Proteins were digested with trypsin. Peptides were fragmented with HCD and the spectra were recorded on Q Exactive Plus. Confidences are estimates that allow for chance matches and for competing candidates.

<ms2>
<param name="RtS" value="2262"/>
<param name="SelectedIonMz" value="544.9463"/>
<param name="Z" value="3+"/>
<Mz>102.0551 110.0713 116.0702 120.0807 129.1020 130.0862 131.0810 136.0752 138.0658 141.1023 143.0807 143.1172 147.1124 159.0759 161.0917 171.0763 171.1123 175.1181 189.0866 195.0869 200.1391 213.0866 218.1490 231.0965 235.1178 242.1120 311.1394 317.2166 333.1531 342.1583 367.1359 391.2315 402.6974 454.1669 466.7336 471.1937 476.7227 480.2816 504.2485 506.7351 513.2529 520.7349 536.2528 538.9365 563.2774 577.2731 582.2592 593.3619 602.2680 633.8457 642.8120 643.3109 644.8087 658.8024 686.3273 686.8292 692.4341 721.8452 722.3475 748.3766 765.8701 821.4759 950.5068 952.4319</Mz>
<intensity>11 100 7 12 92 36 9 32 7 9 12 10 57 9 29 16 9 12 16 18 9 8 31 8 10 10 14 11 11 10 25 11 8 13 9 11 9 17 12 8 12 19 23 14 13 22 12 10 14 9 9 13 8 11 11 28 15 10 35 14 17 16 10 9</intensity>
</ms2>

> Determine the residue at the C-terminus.
K (lysine).

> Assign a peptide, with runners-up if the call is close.
HGGN[Deamidated]SKTEEVIYVAK
Est. probability: 98%
Other candidates: n/a

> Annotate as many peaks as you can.
102.06,imm. E
110.07,imm. H
129.10,y1-H2O+
130.09,y1-NH3+
136.08,imm. Y
143.12,int VA-CO
147.11,y1+
171.11,int VA
195.09,b2+
200.14,y2-H2O+
213.09,int TE-H2O
218.15,y2+
231.10,int TE
317.22,y3+
333.15,b7-H2O++
342.16,b7++
367.14,b4+
454.17,b5+
471.19,b9++
480.28,y4+
520.73,b10++
538.94,precursor-H2O+++
577.27,b11++
582.26,b6+
593.36,y5+
633.85,y11++
658.80,b12++
692.43,y6+
748.38,y14++
821.48,y7+
950.51,y8+

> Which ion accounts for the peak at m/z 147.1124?
m/z 147.1124 is y1+: the last residue (K), charge 1+.

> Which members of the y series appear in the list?
y1, y2, y3, y4, y5, y6, y7, y8, y11 and y14.

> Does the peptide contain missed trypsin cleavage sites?
1 missed, following K6.

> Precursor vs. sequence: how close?
The calculated m/z is 544.9458, so the error is +1.0 ppm.